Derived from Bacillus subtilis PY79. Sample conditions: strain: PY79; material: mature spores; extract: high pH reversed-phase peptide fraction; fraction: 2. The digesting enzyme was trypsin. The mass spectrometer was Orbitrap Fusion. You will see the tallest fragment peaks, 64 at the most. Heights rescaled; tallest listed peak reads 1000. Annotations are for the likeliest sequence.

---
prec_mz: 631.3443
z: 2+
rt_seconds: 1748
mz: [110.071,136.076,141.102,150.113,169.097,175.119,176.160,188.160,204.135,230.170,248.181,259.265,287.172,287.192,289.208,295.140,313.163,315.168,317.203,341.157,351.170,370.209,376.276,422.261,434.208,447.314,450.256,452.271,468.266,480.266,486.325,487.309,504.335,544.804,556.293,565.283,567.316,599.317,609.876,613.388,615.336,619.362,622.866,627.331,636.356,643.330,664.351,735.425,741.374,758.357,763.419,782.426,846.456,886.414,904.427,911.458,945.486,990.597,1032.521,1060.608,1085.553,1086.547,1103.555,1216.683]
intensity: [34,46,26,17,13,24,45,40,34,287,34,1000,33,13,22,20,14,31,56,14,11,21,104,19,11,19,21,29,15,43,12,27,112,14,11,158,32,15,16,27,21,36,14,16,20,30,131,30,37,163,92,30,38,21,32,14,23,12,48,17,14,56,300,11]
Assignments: 376.276: y1 | 782.426: y5 | 945.486: y6 | 317.203: b1 | 480.266: b2 | 627.331: b3 | 886.414: b6 | 289.208: a1 | 452.271: a2 | 136.076: Imm-Y | 230.170: tag ion
Best hit: [+229.1629]-SYFSDGK[+229.1629]
Confidence in the match: 30%
Alternative assignments: [+229.1629]-SYGEGYK[+229.1629] (confidence 10%)
More than one sequence is compatible with the scan.
Observed mass: 1260.674 Da